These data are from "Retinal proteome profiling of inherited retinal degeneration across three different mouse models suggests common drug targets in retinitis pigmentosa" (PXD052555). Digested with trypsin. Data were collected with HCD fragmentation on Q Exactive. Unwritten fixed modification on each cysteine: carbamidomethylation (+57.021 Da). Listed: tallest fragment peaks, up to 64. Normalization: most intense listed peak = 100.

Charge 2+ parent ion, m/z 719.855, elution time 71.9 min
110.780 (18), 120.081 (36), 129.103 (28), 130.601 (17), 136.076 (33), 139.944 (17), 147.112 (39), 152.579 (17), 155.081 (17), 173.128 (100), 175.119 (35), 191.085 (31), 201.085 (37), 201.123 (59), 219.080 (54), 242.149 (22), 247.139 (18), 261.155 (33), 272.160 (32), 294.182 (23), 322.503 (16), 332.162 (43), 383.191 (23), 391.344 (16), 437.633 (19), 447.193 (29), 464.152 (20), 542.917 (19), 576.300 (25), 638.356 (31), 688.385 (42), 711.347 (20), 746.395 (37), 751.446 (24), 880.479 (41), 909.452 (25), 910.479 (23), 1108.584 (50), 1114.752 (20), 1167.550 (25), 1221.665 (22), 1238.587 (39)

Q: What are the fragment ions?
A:
147.11,y1 +K
261.16,y2 +N
576.30,y5 +DTV
746.40,y7 +GL
1167.55,y10 +EEY
1238.59,y11 +A
201.12,b2 +SL
272.16,b3 +A
129.10,y1-H2O
383.19,b4-H2O
173.13,a2
711.35,p-NH3++
136.08,immonium Y

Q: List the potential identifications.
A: SLAEEYGLDTVNK
Reliability: secure
Next best: none found

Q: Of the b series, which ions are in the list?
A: b2 and b3.

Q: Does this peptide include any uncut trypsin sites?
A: Missed sites: 0.

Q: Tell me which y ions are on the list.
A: y1, y2, y5, y7, y10 and y11.